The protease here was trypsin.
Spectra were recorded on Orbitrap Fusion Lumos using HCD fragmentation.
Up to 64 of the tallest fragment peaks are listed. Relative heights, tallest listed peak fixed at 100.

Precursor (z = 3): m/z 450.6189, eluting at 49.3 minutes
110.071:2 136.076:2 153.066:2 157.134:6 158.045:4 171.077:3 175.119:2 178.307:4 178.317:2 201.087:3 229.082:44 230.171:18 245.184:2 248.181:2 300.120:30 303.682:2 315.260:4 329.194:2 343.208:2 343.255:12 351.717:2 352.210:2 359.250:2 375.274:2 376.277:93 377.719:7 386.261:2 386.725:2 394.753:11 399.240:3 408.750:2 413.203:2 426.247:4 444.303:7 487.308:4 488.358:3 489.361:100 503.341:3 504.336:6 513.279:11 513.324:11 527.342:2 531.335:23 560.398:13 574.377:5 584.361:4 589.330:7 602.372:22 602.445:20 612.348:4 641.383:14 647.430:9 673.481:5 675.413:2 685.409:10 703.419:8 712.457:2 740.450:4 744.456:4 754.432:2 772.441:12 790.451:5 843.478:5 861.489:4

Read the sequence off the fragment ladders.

For precursor m/z 450.6189 and charge 3+: neutral mass 1348.835 Da.

y ladder, starting at 19.018 for water plus a proton, read from the C-terminus:
y1 376.277: +357.259 = K(+229.16)
y2 489.361: +113.084 = L/I
y3 560.398: +71.037 = A
y4 647.430: +87.032 = S
Going from the last y ion to the whole peptide (MH+): 702.41 = an open gap

The b ions, taken from the N-terminus, build up from a proton (1.007):
b1 343.255: +342.248 = L/I with the terminal +229.16
b2 444.303: +101.048 = T
b3 531.335: +87.032 = S
b4 602.372: +71.037 = A
b5 703.419: +101.047 = T
b6 790.451: +87.032 = S
b7 861.489: +71.038 = A
MH+ minus water minus the last b ion: 470.34 = a gap, perhaps K(+229.16) + L/I

The spectrum matches [+229.1629]-ITSATSAIK[+229.1629], whose calculated mass is 1348.833 Da. The steps do not tell L from I, so the letters chosen there are not shown by the ladders.

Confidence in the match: 99%
Matched peaks: cleaved tag at 230.17, y2++ at 245.18, a1 at 315.26, b1 at 343.26, y1-NH3 at 359.25, y1 at 376.28, b2 at 444.30, y2 at 489.36, a3 at 503.34, b3-H2O at 513.32, b3 at 531.34, y3 at 560.40, a4 at 574.38, b4-H2O at 584.36, b4 at 602.37, y4 at 647.43, b5-H2O at 685.41, b5 at 703.42, b6-H2O at 772.44, b6 at 790.45, b7-H2O at 843.48, b7 at 861.49